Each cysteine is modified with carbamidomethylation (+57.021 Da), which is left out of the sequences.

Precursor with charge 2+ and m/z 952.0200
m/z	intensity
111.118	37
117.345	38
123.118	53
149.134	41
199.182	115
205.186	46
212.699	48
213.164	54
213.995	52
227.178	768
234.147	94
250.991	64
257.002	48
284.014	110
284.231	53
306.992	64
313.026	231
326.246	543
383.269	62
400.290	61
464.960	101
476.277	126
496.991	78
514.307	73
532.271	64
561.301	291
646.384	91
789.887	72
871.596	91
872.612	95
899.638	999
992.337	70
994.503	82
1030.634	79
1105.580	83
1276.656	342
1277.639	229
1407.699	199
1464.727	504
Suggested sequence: ILVIGMGNSGSDIAVELSK
ID confidence: 99%
Other contenders: none in contention
Modifications: none | Formula: C82H143N21O28S | Theoretical neutral mass: 1902.0132 Da | Matched intensity: 48% | Stretches of unproven order: G7-N8, S9-I13, A14-V15, E16-L17, S18-K19
Peak labels: 227.178 = b2, 326.246 = b3, 1464.727 = y15, 1276.656 = y13, 1407.699 = y14, 476.277 = y4, 199.182 = a2, 234.147 = y2, 646.384 = y6, 1105.580 = y11, 383.269 = int(LVIG), 213.164 = int(LV)

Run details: The sample derives from Homo sapiens. Enzyme: trypsin. For these spectra the fragmentation method was HCD.